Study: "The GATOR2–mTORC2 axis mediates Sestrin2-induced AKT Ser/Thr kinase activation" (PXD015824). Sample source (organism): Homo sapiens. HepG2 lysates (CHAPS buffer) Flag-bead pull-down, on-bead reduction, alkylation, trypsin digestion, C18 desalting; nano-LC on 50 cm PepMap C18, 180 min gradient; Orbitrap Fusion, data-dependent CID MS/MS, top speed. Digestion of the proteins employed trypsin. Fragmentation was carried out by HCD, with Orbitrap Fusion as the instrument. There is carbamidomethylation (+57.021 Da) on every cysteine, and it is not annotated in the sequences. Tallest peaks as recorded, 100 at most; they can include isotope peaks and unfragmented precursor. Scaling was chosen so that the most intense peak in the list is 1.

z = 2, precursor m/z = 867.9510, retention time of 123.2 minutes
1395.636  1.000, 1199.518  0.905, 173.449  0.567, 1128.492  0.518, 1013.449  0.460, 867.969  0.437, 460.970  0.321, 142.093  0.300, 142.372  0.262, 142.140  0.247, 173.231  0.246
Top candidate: LLIPVADGMNEMYLR
Confidence: fairly high
Modified residues: none
Molecular formula: C77H127N19O22S2
Calculated monoisotopic mass: 1733.8844 Da
Bond coverage: 4 of 14
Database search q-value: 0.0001
Protein's organism: Homo sapiens
Order not fixed by the main ion series: P4-V5, G8-R15
Fragment matches:
1013.45 y8
1128.49 y9
1199.52 y10
1395.64 y12